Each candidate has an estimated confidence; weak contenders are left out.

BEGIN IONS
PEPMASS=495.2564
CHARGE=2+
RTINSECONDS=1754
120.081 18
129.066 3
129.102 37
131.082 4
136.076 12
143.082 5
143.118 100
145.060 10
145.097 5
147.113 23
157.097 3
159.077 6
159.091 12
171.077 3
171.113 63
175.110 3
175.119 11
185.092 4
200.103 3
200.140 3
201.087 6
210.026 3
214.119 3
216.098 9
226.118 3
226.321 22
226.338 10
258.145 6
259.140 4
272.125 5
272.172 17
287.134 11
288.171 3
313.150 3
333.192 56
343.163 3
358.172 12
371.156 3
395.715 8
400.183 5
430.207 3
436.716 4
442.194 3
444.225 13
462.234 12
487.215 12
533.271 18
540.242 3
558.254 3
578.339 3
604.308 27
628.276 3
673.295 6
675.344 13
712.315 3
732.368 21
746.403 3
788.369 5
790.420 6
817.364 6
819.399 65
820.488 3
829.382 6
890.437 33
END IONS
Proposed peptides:
1. VASGAAAEWK (99%)
Modified residues: none
Precursor error: +0.5 ppm
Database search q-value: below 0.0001
Protein match: NADH-ubiquinone oxidoreductase 75 kDa subunit, mitochondrial (Ndufs1, Q66HF1)
Protein positions: 502-511
Taxon: Rattus norvegicus
Measured neutral mass: 988.498 Da
Explained peaks: GA internal at 129.066, y1-H2O at 129.102, AS-CO internal at 131.082, AA internal at 143.082, a2 at 143.118, SG internal at 145.060, y1 at 147.113, AS internal at 159.077, Imm-W at 159.091, b2 at 171.113, GAA internal at 200.103, AE internal at 201.087, AAA internal at 214.119, ASG internal at 216.098, b3 at 258.145, AAE internal at 272.125, ASGA internal at 287.134, y2 at 333.192, AAAE internal at 343.163, y7-NH3^2 at 358.172, y9-H2O^2 at 436.716, y3-H2O at 444.225, y3 at 462.234, y4 at 533.271, y5 at 604.308, y6 at 675.344, y7 at 732.368, y8 at 819.399, y9 at 890.437

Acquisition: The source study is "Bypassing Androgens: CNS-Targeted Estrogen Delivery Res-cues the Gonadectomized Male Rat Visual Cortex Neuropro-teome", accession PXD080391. Source organism: Rattus norvegicus. Sample details: strain: Brown Norway; material: visual cortex; treatment: orchiectomy. Enzyme used for proteolysis: trypsin. Spectra were acquired on Orbitrap Exploris 480.